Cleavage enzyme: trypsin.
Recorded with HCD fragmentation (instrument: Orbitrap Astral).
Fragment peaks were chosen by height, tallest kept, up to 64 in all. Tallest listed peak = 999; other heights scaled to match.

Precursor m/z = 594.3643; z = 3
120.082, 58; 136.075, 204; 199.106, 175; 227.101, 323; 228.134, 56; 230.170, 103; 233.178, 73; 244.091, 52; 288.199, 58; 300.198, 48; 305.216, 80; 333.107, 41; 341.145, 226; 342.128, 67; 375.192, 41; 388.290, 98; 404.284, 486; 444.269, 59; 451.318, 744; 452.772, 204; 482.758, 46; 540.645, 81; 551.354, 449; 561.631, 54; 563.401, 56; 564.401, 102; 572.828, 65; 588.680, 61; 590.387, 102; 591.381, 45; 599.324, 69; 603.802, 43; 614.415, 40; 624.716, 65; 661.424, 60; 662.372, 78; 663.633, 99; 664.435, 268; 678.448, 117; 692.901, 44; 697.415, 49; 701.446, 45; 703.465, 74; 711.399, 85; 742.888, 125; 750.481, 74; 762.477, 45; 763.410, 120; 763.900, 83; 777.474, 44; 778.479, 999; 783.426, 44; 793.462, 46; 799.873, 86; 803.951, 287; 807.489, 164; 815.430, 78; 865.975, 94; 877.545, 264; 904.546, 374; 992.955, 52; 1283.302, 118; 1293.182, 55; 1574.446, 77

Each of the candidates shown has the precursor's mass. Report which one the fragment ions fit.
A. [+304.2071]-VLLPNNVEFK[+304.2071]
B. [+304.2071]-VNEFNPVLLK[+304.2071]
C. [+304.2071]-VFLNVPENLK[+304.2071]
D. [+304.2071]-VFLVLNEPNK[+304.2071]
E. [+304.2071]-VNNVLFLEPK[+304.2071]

Choice C ([+304.2071]-VFLNVPENLK[+304.2071]). b and y ions matched to peaks: 2 for A, 3 for B, 11 for C, 4 for D and 2 for E.

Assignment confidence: 99%
Assigned peaks: 451.32 y1 +K[+304.2071], 564.40 y2 +L, 678.45 y3 +N, 807.49 y4 +E, 904.55 y5 +P, 452.77 y5++, 404.28 b1 +[+304.2071]-V, 551.35 b2 +F, 664.44 b3 +L, 778.48 b4 +N, 877.55 b5 +V, 661.42 y3-NH3, 444.27 y5-NH3++, 750.48 a4, 588.68 p-NH3+++, 199.11 internal PE-CO, 227.10 internal PE, 228.13 internal LN, 244.09 internal EN, 341.15 internal PEN, 120.08 imm(F), 305.22 cleaved tag